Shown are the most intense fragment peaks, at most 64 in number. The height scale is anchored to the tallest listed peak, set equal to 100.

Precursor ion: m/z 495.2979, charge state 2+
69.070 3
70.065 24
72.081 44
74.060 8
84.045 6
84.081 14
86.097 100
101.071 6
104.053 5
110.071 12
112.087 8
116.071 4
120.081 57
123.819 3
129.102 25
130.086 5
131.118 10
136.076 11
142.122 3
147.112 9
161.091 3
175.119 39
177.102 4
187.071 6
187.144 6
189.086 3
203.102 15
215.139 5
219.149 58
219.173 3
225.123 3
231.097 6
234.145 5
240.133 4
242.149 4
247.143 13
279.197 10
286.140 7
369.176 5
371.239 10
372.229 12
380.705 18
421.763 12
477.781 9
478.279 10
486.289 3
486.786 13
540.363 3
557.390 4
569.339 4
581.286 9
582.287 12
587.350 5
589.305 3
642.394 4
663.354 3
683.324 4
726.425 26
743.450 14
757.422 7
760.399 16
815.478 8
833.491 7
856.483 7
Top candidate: FVGEILRR
Confidence: 98%
Calculated monoisotopic mass: 988.5818 Da | Precursor mass error: -0.6 ppm | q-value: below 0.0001 | Protein: Large ribosomal subunit protein uL6 (rplF, A0A1H4NBF3) | Observed mass: 988.581 Da | Order taken from the database: G3-E4, I5-R7
Peak identities: 72.081 V immonium; 84.045 E-H2O immonium; 86.097 L/I immonium; 112.087 R-NH3 immonium; 120.081 F immonium; 175.119 y1; 187.071 GE internal; 219.149 a2; 247.143 b2; 279.197 y4 2+; 286.140 VGE internal; 372.229 y6 2+; 421.763 y7 2+; 486.289 parent-H2O 2+; 486.786 parent-NH3 2+; 540.363 y4-NH3; 557.390 y4; 726.425 y6-NH3; 743.450 y6; 815.478 b7

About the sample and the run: The sample was taken from Maribacter sp. MAR_2009_72. The sample: strain: MAR_2009_72 (DSM 29384); material: cells; medium: HaHa_100V with 0.3 g/L casamino acids; treatment: galactose; dose: 2 g/L; time: harvest at OD600 0.25. Cleaved with trypsin. Measured on Q Exactive HF (HCD).